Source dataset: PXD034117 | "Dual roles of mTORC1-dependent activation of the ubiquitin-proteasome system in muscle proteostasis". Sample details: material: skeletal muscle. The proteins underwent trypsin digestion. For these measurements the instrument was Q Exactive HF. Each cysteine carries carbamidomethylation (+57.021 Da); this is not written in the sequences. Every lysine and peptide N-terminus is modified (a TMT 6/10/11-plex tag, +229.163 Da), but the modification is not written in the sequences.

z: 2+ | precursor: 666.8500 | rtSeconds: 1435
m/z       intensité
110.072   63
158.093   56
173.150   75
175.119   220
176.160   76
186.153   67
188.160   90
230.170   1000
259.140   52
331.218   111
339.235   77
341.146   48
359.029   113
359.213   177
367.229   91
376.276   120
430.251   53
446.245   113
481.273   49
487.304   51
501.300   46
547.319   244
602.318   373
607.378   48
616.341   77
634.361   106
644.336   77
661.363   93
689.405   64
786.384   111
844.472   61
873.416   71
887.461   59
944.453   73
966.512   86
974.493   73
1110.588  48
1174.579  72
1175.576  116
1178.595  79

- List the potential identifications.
  ESPQDSAITR - probable, 90%

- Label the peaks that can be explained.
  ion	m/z
y1 +R	175.12
y5	547.32
y8 +PQD	887.46
y9 +S	974.49
b1 +E	359.21
b2 +S	446.25
b5 +PQD	786.38
b6 +S	873.42
b7 +A	944.45
y1-NH3	158.09
y2-NH3	259.14
y6-H2O	644.34
a1	331.22
int PQD	341.15
whole tag	230.17

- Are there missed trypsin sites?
  None present.

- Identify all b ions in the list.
  b1, b2, b5, b6 and b7.